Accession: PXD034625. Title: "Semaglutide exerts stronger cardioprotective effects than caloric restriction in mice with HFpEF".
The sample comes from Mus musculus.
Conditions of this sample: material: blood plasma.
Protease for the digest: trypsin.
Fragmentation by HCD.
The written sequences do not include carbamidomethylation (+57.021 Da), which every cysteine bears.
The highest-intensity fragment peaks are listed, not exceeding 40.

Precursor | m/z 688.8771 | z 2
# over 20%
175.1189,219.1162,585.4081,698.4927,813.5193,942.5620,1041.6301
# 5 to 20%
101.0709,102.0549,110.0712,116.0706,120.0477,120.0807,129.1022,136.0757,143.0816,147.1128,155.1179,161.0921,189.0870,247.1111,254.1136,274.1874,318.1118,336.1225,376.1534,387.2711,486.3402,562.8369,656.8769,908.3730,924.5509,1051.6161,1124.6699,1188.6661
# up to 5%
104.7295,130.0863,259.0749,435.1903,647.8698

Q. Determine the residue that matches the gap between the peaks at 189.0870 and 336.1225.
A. Spacing 147.0355 -> methionine (M) with oxidation, residue mass 147.0354.

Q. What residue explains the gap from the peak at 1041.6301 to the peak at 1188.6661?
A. Subtraction gives 147.0360, which matches the residue mass of methionine (M) with oxidation (147.0354).

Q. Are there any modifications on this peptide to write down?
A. Yes. Reportable: oxidation on M3.

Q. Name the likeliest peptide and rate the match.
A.
#1 STM(ox)VEDLVVLVR, probability 99%

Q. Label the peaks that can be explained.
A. 102.0549 immonium E | 161.0921 a2 | 175.1189 y1 | 189.0870 b2 | 219.1162 internal M(ox)V-CO | 247.1111 internal M(ox)V | 274.1874 y2 | 318.1118 b3-H2O | 336.1225 b3 | 376.1534 internal M(ox)VE | 387.2711 y3 | 435.1903 b4 | 486.3402 y4 | 585.4081 y5 | 656.8769 p-CH4SO++ | 698.4927 y6 | 813.5193 y7 | 924.5509 y8-H2O | 942.5620 y8 | 1041.6301 y9 | 1124.6699 y10-CH4SO | 1188.6661 y10

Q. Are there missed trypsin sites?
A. No missed sites.

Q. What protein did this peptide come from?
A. Complement component C8 beta chain (C8b, Q8BH35), residues 416 to 427.

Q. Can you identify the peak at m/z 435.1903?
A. The ion b4 accounts for m/z 435.1903: the first 4 residues (STMV), charge 1+.